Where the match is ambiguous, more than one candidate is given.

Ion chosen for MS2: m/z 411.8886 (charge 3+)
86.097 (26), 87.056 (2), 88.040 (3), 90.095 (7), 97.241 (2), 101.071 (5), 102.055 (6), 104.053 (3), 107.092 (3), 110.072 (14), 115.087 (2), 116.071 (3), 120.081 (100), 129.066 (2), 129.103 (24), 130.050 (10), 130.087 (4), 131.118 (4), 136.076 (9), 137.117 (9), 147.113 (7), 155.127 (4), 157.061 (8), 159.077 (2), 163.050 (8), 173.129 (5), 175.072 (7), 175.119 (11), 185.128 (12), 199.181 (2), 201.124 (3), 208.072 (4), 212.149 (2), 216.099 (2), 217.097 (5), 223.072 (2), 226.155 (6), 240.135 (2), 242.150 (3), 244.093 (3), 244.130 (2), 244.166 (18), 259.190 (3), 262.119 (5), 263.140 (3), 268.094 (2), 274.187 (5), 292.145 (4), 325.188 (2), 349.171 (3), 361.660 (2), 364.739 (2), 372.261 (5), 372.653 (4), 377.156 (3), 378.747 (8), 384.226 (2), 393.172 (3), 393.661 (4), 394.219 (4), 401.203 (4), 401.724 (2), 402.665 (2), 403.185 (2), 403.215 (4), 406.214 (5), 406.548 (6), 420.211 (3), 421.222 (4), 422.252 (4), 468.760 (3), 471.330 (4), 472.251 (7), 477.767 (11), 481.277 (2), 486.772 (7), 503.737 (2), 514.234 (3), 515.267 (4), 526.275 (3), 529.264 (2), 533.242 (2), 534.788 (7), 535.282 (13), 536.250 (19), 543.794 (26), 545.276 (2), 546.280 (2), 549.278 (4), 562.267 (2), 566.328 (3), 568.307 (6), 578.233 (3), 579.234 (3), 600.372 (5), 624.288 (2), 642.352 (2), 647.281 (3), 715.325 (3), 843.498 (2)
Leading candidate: FNEDKEVKPK [99%]
Molecular formula: C55H88N14O18
Mass error: +3.1 ppm
Matched intensity: 44%
Bond coverage: 9 of 9
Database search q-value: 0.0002
Protein: Dolichyl-diphosphooligosaccharide--protein glycosyltransferase subunit 2 (OstDelta, Q7K110)
Position in protein: 507-516
Taxon: Drosophila melanogaster
Peaks accounted for: 147.113 y1 | 244.166 y2 | 372.261 y3 | 471.330 y4 | 600.372 y5 | 364.739 y6++ | 843.498 y7 | 422.252 y7++ | 486.772 y8++ | 543.794 y9++ | 262.119 b2 | 129.103 y1-H2O | 130.087 y1-NH3 | 226.155 y2-H2O | 477.767 y8-H2O++ | 534.788 y9-H2O++ | 535.282 y9-NH3++ | 406.214 prec-NH3+++ | 87.056 Imm-N | 88.040 Imm-D | 102.055 Imm-E | 120.081 Imm-F | 406.548 prec-NH3+++ iso1

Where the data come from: The sample was taken from Drosophila melanogaster. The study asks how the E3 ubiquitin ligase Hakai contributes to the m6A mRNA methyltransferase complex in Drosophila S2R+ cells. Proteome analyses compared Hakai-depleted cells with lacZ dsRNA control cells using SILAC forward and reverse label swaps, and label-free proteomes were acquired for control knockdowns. Conditions of this sample: strain: S2R+; material: cells; silac mix: Hakai knockdown (heavy) vs lacZ control knockdown (light), forward. Enzymatic digestion was performed using trypsin. Acquisition: HCD on Q Exactive Plus.